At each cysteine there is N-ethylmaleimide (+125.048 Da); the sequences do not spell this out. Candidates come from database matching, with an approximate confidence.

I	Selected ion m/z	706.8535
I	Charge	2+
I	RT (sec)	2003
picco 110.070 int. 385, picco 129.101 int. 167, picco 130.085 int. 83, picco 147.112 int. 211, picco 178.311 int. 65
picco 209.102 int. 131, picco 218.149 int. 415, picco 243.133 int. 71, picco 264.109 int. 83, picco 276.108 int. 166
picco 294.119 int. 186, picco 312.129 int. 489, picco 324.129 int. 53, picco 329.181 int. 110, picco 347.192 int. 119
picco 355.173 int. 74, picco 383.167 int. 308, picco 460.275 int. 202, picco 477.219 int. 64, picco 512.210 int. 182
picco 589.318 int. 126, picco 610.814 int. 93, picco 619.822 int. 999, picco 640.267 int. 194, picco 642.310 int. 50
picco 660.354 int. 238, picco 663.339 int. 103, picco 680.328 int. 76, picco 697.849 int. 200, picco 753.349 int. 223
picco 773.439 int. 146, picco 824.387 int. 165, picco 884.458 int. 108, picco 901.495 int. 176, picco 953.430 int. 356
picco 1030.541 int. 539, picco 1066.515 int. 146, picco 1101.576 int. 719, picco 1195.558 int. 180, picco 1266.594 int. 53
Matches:
  SSHAEQIAELEAK [99%]
Modifications: none | Chemical formula: C59H97N17O23 | Precursor mass error: -1.3 ppm | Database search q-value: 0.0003 | Observed mass: 1411.692 Da | Stretches of unproven order: none
Annotation: H immonium = 110.070; y1-H2O = 129.101; y1-NH3 = 130.085; y1 = 147.112; HA internal = 209.102; y2 = 218.149; EL internal = 243.133; b3-H2O = 294.119; b3 = 312.129; y3-H2O = 329.181; y3 = 347.192; a4 = 355.173; b4 = 383.167; y4 = 460.275; b9^2 = 477.219; b5 = 512.210; y5 = 589.318; y11-H2O^2 = 610.814; y11^2 = 619.822; b6 = 640.267; y6 = 660.354; y12^2 = 663.339; prec-H2O^2 = 697.849; b7 = 753.349; y7 = 773.439; b8 = 824.387; y8 = 901.495; b9 = 953.430; y9 = 1030.541; b10 = 1066.515; y10 = 1101.576; b11 = 1195.558; b12 = 1266.594

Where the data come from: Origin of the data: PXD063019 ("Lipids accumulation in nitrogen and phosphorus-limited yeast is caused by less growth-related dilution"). The study covers Yarrowia lipolytica and Rhodotorula toruloides. The sample: strain: IFO0880; material: cells; method: label-free data-dependent acquisition, Orbitrap Fusion Lumos. Proteolytic enzyme: trypsin. Ion dissociation was performed by HCD.